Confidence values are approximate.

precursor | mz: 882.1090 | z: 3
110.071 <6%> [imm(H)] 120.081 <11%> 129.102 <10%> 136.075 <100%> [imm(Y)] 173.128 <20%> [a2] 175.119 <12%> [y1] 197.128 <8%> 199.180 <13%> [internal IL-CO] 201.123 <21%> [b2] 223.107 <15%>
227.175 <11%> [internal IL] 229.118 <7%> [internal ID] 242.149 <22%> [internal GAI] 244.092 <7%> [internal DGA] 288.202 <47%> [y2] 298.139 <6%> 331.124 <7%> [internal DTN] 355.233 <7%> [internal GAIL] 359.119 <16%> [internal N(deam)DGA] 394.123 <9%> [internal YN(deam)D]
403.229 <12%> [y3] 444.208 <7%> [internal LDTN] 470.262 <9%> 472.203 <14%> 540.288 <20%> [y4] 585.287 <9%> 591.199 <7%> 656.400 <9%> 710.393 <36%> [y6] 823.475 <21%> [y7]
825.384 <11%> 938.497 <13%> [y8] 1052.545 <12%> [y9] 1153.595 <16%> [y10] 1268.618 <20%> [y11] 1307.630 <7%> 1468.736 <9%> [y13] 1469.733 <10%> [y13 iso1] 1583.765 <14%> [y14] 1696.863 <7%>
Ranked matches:
1. LSYN(deam)DGAILIDSLDTNDIGLHDLR | 0.85
2. LSYNDGAILIDSLDTNDIGLHDLR with an M+1 precursor | 0.05
The extra dalton could be deamidation or an isotope peak.
Molecular formula: C114H182N30O42
Precursor error: +0.9 ppm
Explained intensity: 80%
Cleavages seen: 13 of 23
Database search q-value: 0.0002
Measured neutral mass: 2643.305 Da
Order taken from the database: L1-S2, Y3-I10, S12-L13, G19-L20

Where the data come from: Sample: Drosophila melanogaster. The sample was digested using trypsin. Data were collected with HCD fragmentation on Q Exactive.